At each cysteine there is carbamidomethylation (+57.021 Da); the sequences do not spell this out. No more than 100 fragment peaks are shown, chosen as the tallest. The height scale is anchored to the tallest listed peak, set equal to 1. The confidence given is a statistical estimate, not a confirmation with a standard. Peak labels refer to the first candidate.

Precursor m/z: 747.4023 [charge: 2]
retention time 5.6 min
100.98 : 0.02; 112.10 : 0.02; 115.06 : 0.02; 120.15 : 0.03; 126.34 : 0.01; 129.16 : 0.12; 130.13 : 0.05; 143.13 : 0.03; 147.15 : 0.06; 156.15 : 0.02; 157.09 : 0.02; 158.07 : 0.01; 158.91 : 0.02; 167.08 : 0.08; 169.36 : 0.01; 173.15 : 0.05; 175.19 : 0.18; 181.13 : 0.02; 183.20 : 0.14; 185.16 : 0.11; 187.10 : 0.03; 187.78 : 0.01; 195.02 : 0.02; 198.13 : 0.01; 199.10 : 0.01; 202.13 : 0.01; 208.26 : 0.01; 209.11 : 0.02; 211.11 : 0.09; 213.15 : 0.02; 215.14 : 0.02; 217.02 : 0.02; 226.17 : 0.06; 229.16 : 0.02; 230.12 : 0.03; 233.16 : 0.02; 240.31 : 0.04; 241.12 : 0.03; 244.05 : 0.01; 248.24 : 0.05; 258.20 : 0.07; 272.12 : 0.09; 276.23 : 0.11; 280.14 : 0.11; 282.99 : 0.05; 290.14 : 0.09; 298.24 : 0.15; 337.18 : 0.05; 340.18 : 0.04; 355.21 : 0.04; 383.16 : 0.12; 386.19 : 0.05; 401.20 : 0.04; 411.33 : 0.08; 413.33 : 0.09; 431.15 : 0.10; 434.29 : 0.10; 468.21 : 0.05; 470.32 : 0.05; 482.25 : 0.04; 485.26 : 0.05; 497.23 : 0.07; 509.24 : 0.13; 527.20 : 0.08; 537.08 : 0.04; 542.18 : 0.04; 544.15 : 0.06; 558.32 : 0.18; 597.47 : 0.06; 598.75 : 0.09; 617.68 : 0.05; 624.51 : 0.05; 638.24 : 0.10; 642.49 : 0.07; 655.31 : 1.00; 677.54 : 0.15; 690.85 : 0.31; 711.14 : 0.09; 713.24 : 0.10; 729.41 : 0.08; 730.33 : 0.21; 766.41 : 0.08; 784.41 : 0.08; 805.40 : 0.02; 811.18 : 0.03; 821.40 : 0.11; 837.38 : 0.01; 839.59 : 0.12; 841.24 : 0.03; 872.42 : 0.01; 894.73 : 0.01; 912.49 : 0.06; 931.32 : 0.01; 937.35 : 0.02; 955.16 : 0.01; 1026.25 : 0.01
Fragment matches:
* 129.16 = y1-H2O
* 147.15 = y1
* 183.20 = a2
* 211.11 = b2
* 258.20 = y2-H2O
* 276.23 = y2
* 280.14 = b3-H2O
* 298.24 = b3
* 383.16 = a4
* 386.19 = y3-H2O
* 411.33 = b4
* 468.21 = b5
* 558.32 = y5
* 642.49 = y12 2+
* 655.31 = y6
* 690.85 = y13 2+
* 766.41 = y7-H2O
* 784.41 = y7
* 821.40 = b8-H2O
* 839.59 = b8
* 912.49 = y8
Candidate: LPSLGNKEPPGQEK
Estimated confidence: 0.99
PTMs: none
Calculated monoisotopic mass: 1492.7886 Da
Mass error: +1.0 ppm
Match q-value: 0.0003
Neutral mass: 1492.790 Da
Order not shown by the fragments: P10-Q12

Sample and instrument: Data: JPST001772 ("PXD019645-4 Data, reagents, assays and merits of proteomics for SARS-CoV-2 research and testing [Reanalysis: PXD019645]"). The digestion used trypsin. The measurements were made on Orbitrap Fusion Lumos. Fragments were measured at unit resolution, so match them within 0.5 m/z.